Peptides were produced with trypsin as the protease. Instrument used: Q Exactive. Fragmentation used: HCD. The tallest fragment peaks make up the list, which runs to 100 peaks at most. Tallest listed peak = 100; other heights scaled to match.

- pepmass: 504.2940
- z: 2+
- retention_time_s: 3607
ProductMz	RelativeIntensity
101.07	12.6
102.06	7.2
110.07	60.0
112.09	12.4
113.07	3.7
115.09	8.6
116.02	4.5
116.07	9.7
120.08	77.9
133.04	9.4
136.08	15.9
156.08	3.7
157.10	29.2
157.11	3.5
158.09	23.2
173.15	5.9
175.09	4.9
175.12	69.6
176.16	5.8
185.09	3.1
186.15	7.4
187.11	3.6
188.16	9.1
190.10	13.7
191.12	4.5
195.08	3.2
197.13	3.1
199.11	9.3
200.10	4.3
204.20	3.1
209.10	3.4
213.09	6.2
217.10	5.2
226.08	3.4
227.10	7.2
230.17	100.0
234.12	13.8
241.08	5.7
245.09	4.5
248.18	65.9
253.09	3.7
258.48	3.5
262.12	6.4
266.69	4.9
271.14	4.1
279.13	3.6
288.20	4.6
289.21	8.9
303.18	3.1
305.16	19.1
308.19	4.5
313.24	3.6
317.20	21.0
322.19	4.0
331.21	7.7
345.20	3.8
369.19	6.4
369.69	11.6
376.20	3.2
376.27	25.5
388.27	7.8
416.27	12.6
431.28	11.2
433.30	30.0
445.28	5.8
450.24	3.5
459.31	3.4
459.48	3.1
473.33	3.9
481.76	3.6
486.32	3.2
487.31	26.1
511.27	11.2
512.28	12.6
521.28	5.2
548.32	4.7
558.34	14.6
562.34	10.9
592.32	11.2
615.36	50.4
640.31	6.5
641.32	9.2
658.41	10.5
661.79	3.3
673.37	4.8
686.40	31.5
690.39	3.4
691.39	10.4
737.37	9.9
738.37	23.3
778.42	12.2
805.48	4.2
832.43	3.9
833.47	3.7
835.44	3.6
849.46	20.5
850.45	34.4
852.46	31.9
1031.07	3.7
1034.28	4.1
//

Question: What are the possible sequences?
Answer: [TMT6plex]-SVAAFQR (prob. 99%)

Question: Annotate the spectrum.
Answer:
mz,ion
230.17,whole tag
120.08,Imm-F
175.12,y1
487.31,b3
158.09,y1-NH3
317.20,b1
558.34,b4
416.27,b2
101.07,Imm-Q
112.09,Imm-R-NH3
592.32,y5
691.39,y6
289.21,a1
388.27,a2
521.28,y4
805.48,a6
833.47,b6
450.24,y3
157.11,y1-H2O
459.31,a3
303.18,y2

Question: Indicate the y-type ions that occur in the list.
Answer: y1, y2, y3, y4, y5 and y6.

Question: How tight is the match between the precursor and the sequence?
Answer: The error is -2.8 ppm relative to the theoretical m/z of 504.2954.

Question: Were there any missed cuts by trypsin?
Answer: None.